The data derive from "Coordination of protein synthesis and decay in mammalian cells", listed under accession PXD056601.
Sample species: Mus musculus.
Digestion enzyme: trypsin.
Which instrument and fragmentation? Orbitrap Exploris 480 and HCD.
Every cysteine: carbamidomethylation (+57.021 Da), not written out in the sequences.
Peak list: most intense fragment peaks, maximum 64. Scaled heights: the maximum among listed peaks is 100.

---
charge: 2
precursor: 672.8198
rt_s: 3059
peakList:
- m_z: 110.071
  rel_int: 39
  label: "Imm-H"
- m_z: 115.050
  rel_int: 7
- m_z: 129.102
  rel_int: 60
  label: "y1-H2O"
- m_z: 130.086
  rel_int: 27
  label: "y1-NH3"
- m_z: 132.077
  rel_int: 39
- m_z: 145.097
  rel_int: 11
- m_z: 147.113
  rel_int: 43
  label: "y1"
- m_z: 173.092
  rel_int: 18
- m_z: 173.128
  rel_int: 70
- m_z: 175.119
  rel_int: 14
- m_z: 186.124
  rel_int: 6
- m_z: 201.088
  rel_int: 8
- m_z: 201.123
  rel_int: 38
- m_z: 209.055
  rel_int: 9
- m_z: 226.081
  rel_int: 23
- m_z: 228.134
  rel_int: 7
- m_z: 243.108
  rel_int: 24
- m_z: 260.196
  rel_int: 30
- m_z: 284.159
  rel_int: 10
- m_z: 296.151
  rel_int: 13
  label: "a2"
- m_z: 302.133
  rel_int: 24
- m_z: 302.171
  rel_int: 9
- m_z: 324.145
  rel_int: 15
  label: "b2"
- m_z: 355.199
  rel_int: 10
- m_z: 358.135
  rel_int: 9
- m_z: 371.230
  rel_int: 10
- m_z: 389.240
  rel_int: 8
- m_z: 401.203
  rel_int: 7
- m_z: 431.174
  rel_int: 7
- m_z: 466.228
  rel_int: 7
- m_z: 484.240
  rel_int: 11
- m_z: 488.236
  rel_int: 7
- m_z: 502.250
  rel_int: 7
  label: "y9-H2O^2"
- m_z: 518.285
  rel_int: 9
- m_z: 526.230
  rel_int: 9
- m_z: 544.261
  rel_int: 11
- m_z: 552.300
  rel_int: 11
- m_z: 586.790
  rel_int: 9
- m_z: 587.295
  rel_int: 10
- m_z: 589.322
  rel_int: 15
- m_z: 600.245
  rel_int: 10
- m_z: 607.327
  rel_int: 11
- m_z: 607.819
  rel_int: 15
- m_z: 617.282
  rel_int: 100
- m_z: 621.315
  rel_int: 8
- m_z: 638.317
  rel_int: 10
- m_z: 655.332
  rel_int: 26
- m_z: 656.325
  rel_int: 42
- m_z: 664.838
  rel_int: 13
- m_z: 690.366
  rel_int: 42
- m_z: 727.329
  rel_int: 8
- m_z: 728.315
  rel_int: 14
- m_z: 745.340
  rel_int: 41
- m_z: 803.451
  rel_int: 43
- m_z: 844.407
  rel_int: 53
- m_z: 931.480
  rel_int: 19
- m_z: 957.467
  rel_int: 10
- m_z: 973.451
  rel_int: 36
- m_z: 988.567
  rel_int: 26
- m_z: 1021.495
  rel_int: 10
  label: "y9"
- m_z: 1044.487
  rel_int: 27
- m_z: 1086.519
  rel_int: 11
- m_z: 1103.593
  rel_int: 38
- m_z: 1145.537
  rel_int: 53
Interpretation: HWWTDSGAEKK, probability 0.60 or something else, probability 0.40
Likely also present: NQDGKITAEELK, charge 2, m/z 673.35; its peaks: b2 = 243.108; y2 = 260.196; b3 = 358.135; y3 = 389.240; y4 = 518.285; y5 = 589.322; y6 = 690.366; y7 = 803.451; b9 = 957.467; y9 = 988.567; y10 = 1103.593